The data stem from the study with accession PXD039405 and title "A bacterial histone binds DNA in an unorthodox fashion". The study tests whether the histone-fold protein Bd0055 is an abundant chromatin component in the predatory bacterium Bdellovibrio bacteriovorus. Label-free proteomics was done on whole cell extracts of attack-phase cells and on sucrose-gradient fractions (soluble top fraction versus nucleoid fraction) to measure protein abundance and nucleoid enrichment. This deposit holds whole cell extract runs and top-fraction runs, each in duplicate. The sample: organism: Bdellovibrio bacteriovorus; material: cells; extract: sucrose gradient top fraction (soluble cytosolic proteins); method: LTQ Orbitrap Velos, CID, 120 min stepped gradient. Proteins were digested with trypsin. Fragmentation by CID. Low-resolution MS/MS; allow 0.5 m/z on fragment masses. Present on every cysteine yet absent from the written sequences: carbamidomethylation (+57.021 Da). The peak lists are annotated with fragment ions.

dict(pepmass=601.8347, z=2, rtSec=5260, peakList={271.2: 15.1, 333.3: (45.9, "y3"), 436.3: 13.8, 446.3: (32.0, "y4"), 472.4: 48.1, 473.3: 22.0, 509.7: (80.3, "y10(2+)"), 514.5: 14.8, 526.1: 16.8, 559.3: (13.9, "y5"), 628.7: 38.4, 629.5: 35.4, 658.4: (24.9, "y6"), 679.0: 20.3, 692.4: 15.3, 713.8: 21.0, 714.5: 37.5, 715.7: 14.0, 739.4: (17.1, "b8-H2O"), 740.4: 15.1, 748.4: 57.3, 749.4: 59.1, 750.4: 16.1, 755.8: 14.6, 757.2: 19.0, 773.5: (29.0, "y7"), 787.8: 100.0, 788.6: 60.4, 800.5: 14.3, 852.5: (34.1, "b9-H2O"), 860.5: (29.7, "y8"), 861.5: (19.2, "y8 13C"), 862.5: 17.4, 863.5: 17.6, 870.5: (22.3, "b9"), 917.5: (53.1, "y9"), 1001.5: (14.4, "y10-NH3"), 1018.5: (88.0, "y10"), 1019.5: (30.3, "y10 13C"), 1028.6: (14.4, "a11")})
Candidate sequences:
1) ALTGSDVLIADK | 99%
Calculated monoisotopic mass: 1201.6554 Da; Mass error: -0.5 ppm; Cleavages seen: 8 of 11; Protein match: GTPase HflX (hflX, Q6MIB6); Position in protein: 268-279; Organism: Bdellovibrio bacteriovorus; Order taken from the database: A1-L2, A10-K12